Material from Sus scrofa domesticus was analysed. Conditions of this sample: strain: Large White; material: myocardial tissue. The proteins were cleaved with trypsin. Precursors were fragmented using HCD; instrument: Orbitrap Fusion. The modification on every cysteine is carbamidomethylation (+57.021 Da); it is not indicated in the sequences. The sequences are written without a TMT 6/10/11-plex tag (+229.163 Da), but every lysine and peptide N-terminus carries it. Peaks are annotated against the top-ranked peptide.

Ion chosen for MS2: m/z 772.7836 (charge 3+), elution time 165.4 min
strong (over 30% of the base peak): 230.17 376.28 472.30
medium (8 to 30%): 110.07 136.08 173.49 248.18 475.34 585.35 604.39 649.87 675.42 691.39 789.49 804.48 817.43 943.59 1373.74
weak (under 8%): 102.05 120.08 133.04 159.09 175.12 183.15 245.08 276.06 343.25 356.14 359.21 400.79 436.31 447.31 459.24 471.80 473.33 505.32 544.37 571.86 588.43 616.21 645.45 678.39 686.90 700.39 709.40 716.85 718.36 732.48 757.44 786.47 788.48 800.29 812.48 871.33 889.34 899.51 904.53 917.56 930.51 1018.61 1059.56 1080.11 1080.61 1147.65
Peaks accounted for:
m/z 376.28: y1 +K
m/z 691.39: y4 +N[-17.0265]AF
m/z 804.48: y5 +L
m/z 917.56: y6 +I
m/z 1018.61: y7 +T
m/z 1147.65: y8 +E
m/z 1373.74: y10 +PE
m/z 343.25: b1 +L
m/z 943.59: b5
m/z 472.30: b5++
m/z 585.35: b7++ +PE
m/z 649.87: b8++ +E
m/z 700.39: b9++ +T
m/z 356.14: int(PEE)
m/z 102.05: E immonium
m/z 120.08: F immonium
m/z 230.17: cleaved tag
Proposed peptides:
1. LKGADPEETILN[-17.0265]AFK (0.70)
2. something unlisted (0.30)